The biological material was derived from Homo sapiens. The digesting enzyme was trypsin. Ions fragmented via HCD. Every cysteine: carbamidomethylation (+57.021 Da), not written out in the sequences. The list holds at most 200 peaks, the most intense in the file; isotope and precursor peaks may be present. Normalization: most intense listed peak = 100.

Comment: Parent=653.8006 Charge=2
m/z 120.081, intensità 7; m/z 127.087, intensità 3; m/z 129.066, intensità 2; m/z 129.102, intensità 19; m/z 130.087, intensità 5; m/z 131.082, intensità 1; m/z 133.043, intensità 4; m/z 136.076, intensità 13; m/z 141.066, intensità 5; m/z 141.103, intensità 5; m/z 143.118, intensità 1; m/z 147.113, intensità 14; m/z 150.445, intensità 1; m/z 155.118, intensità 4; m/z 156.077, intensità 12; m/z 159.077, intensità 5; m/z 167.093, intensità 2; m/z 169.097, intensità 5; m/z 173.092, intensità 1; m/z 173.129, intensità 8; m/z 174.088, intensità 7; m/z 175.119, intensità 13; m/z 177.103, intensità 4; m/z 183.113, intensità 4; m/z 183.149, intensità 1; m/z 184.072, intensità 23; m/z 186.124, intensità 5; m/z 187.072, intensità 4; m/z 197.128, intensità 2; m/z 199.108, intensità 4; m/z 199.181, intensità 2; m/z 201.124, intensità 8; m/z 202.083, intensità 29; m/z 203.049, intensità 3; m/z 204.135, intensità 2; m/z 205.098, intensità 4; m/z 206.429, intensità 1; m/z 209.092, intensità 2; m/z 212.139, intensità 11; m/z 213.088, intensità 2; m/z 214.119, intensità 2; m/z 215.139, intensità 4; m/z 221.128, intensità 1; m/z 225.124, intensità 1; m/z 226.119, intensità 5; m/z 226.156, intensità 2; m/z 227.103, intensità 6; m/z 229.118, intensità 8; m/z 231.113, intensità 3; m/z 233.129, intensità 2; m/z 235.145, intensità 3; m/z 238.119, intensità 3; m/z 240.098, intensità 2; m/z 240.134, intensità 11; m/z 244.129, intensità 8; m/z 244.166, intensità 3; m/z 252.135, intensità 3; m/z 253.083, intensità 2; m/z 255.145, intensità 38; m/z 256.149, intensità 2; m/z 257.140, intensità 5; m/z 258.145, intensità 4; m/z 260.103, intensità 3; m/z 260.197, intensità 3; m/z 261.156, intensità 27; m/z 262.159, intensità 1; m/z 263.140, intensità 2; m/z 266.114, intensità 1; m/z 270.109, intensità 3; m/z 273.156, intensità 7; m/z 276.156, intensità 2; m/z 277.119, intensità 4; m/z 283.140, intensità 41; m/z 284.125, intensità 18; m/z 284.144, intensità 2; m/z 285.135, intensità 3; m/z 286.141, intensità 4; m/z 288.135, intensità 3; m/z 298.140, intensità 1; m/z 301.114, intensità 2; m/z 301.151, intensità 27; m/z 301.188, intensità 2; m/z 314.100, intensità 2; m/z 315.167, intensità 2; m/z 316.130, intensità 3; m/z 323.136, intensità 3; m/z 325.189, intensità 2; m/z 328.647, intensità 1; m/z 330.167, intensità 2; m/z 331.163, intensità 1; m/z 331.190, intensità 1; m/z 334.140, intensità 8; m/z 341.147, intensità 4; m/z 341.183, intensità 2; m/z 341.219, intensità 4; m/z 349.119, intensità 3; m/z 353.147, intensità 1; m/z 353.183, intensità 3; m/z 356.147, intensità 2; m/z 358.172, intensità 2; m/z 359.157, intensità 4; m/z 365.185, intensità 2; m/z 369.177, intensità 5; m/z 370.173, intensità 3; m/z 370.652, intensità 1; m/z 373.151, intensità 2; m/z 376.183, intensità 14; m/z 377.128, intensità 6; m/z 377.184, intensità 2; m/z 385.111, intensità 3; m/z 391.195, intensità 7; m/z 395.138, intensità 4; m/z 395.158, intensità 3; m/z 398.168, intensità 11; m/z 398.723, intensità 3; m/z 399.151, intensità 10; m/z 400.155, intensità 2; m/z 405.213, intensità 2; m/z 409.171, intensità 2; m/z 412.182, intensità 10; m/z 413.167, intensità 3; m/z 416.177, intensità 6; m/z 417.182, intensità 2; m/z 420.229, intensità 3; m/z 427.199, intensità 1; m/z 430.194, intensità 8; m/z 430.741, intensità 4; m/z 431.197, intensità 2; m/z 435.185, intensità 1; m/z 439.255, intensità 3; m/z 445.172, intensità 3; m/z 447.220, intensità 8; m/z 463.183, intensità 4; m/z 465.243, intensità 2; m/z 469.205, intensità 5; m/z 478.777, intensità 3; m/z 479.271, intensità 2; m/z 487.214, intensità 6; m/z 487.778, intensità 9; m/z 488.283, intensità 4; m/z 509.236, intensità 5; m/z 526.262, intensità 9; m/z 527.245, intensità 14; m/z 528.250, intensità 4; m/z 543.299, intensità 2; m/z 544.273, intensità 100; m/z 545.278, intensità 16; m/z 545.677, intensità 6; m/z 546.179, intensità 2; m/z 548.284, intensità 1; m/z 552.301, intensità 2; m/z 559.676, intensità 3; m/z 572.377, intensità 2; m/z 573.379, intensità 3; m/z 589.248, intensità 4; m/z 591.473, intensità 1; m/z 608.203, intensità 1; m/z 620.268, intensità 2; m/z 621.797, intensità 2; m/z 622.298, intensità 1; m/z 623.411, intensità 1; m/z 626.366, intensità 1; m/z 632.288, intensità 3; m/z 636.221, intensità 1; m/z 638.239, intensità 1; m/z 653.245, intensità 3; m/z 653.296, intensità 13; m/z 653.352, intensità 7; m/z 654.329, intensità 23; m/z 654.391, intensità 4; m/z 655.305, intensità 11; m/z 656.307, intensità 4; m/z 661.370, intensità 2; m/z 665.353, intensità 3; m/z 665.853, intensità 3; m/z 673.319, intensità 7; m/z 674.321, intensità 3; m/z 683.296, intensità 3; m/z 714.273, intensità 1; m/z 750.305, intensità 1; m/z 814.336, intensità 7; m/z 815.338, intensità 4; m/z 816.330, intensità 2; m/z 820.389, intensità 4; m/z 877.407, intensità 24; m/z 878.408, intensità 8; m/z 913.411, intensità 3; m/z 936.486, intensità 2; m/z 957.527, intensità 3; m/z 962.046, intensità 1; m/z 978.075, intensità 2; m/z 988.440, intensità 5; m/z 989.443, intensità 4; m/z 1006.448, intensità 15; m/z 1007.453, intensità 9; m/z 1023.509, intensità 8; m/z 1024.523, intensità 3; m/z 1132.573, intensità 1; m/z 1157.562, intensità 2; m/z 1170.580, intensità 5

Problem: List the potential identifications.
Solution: [Carbamyl]-GTVEGFEPADNK
Estimated confidence: confident, 99%
Other candidates: none in contention

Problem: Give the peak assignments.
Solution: 120.081 = imm. F, 129.102 = y_1-H2O, 130.087 = y_1-NH3, 141.103 = int(PA-CO), 147.113 = y_1, 159.077 = int(EG-CO), 169.097 = int(PA), 173.129 = int(TV-CO), 174.088 = a_2, 177.103 = int(GF-CO), 183.113 = int(TV-H2O), 184.072 = b_2-H2O, 187.072 = int(EG), 199.108 = int(EP-CO), 201.124 = int(TV), 202.083 = b_2, 205.098 = int(GF), 209.092 = int(EP-H2O), 227.103 = int(EP), 229.118 = int(VE), 244.129 = y_2-NH3, 261.156 = y_2, 262.159 = y_2 M+1, 273.156 = a_3, 277.119 = int(FE), 283.140 = b_3-H2O, 284.125 = int(PAD), 284.144 = b_3-H2O M+1, 286.141 = int(VEG), 298.140 = int(EPA), 301.114 = int(ADN), 301.151 = b_3, 316.130 = int(EGF-H2O), 328.647 = y_6-NH3²⁺, 330.167 = int(TVE), 334.140 = int(EGF), 358.172 = y_3-H2O, 359.157 = y_3-NH3, 376.183 = y_3, 377.184 = y_3 M+1, 398.168 = int(PADN), 412.182 = b_4-H2O, 413.167 = int(EPAD), 430.194 = b_4, 431.197 = b_4 M+1, 447.220 = y_4, 463.183 = int(EGFE), 469.205 = b_5-H2O, 487.214 = b_5, 526.262 = y_5-H2O, 527.245 = y_5-NH3, 528.250 = y_5-NH3 M+1, 544.273 = y_5, 545.278 = y_5 M+1, 673.319 = y_6, 674.321 = y_6 M+1, 820.389 = y_7, 877.407 = y_8, 878.408 = y_8 M+1, 913.411 = b_9-H2O, 988.440 = y_9-H2O, 989.443 = y_9-H2O M+1, 1006.448 = y_9, 1007.453 = y_9 M+1

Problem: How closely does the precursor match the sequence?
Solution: We calculate m/z 653.7991, so the error is +2.2 ppm.